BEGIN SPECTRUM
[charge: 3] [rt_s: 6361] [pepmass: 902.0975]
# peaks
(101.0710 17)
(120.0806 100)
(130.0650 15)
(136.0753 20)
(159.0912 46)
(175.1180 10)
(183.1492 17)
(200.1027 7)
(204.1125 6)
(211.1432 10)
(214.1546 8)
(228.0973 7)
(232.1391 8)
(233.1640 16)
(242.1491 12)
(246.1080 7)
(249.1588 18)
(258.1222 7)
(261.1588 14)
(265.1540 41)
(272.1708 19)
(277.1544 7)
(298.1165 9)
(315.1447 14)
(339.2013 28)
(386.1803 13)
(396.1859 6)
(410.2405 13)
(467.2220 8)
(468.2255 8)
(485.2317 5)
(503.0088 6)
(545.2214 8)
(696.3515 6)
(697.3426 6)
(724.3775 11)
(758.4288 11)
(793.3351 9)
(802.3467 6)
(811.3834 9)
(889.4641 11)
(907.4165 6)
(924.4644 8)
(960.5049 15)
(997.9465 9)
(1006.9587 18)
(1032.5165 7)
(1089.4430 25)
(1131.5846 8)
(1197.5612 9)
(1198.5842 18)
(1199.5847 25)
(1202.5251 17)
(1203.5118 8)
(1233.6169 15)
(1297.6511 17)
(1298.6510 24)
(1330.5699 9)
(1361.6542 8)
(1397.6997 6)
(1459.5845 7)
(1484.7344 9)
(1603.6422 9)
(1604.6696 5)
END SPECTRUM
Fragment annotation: 265.1540 y2; 277.1544 b2; 1089.4430 b10; 545.2214 b10^2; 1202.5251 b11; 1330.5699 b12; 802.3467 b15^2; 907.4165 b17^2; 1006.9587 b19^2; 1484.7344 y13-H2O; 793.3351 b15-H2O^2; 997.9465 b19-H2O^2; 249.1588 a2; 339.2013 int PIQ; 386.1803 int QAW; 410.2405 int PIQA; 724.3775 int PIQAWQ; 101.0710 imm. Q; 120.0806 imm. F; 136.0753 imm. Y; 159.0912 imm. W
Best match: YLC(cam)GAHSDGQLQEGSPIQAWQLFV [fairly confident, 90%]
PTMs: carbamidomethylation on C3
Chemical formula: C121H178N32O37S
Precursor error: -1.7 ppm
Matched intensity: 49%
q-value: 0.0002
Source protein: Polymeric immunoglobulin receptor (PIGR, P01833)
Location: 323-346
Observed mass: 2703.271 Da
Specificity: one end was not made by the enzyme

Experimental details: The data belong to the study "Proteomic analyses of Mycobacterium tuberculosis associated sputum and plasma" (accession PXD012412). The study covers Mycobacterium tuberculosis and Homo sapiens. Sample conditions: extract: FASP tryptic digest. Cleavage enzyme: trypsin. Run on Q Exactive, fragmented with HCD.